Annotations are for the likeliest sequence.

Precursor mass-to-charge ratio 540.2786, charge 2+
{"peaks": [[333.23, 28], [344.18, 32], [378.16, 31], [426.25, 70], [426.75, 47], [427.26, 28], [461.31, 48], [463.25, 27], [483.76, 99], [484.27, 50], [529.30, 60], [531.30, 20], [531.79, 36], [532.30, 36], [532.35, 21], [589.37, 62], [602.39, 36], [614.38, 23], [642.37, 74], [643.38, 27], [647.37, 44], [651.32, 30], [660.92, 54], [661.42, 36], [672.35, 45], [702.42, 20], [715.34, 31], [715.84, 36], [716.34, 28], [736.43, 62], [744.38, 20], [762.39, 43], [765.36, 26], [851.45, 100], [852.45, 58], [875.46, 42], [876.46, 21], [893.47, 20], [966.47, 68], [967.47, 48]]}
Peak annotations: y2 +KW 333.23, y3 +K 461.31, y4 +Q 589.37, y5 +F 736.43, y6 +D 851.45, y6++ 426.25, y7 +D 966.47, y7++ 483.76, b3 +LDD 344.18, b7 875.46, a4 463.25, precursor-H2O++ 531.30, y6 13C 852.45, b7 13C 876.46, y7 13C 967.47
Candidate: LDDFQKKW
Chance of being right: 0.99
Competing matches: none
Mods: none
Molecular formula: C51H74N12O14
Share of listed intensity explained: 47%
Backbone bonds with an ion: 7 of 7
From protein: Apolipoprotein A-I (APOA1, P02647)
Protein positions: 125-132
Protein's organism: Homo sapiens
Residues the ladder does not order: none

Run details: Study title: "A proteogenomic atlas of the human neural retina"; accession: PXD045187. The specimen is from Homo sapiens. Experimental condition: material: neural retina; clinical group: healthy (no visual impairment). Digestion: chymotrypsin. Acquisition was done on timsTOF Pro 2. Fragments were measured at unit resolution, so match them within 0.5 m/z.